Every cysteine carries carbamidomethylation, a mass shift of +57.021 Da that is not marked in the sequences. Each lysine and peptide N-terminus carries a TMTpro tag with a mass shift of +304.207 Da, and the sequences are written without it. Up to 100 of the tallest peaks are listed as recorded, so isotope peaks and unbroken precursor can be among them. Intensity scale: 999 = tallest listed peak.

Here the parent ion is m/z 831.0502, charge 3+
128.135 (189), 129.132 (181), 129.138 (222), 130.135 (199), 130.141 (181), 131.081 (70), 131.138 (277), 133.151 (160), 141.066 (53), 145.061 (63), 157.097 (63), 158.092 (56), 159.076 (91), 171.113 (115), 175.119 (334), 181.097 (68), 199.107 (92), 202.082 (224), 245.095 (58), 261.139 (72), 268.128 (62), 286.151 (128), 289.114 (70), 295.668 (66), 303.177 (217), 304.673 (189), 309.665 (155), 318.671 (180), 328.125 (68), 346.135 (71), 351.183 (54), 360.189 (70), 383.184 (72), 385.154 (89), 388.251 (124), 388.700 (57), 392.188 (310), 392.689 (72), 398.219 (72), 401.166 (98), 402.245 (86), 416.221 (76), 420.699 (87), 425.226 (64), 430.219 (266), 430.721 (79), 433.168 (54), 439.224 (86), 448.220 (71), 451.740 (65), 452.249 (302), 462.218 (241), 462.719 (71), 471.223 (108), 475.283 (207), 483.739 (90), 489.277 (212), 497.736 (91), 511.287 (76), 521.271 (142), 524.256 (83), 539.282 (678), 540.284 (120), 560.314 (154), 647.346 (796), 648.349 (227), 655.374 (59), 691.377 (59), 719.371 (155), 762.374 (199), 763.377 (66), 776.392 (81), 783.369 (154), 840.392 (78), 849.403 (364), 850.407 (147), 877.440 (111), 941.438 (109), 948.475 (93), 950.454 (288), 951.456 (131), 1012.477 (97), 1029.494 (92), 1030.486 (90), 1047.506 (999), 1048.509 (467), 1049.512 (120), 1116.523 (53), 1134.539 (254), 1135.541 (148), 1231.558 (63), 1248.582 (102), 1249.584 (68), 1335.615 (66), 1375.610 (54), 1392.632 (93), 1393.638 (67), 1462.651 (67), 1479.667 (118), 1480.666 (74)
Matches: {"M(+15.99)SPM(+15.99)GTASGSNSPTSDSASVQR": "99%"}
Calculated mass: 2490.1287 Da | Explained intensity: 77% | Bonds covered: 20 of 21 | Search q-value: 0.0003 | Precursor neutral mass: 2490.129 Da | Residues the ladder does not order: P3-M4
Peaks accounted for: 128.135 = reporter, 129.132 = reporter, 129.138 = reporter, 130.135 = reporter, 130.141 = reporter, 131.081 = int. GT-CO, 131.138 = reporter, 133.151 = reporter, 141.066 = int. GT-H2O, 145.061 = int. SG, 158.092 = y1-NH3, 159.076 = int. GT, 171.113 = int. PT-CO, 175.119 = y1, 181.097 = int. PT-H2O, 199.107 = int. PT, 202.082 = int. SN, 245.095 = int. PM(+15.99), 286.151 = y2-NH3, 289.114 = int. SNS, 303.177 = y2, 346.135 = int. SGSN, 401.166 = int. PTSD, 402.245 = y3, 452.249 = b1, 475.283 = b2-CH4SO, 489.277 = y4, 511.287 = a2, 521.271 = b2-H2O, 524.256 = y10²⁺, 539.282 = b2, 540.284 = b2 13C, 560.314 = y5, 647.346 = y6, 648.349 = y6 13C, 719.371 = b4-CH4SO, 762.374 = y7, 763.377 = y7 13C, 776.392 = b5-CH4SO, 783.369 = b4, 840.392 = b5, 849.403 = y8, 850.407 = y8 13C, 877.440 = b6-CH4SO, 941.438 = b6, 948.475 = b7-CH4SO, 950.454 = y9, 951.456 = y9 13C, 1012.477 = b7, 1029.494 = y10-H2O, 1047.506 = y10, 1048.509 = y10 13C, 1049.512 = y10 13C2, 1116.523 = y11-H2O, 1134.539 = y11, 1135.541 = y11 13C, 1231.558 = y12-NH3, 1248.582 = y12, 1249.584 = y12 13C, 1335.615 = y13, 1375.610 = y14-NH3, 1392.632 = y14, 1393.638 = y14 13C, 1462.651 = y15-NH3, 1479.667 = y15, 1480.666 = y15 13C

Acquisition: Species: Homo sapiens. The protease used was trypsin. Measured on Q Exactive (HCD).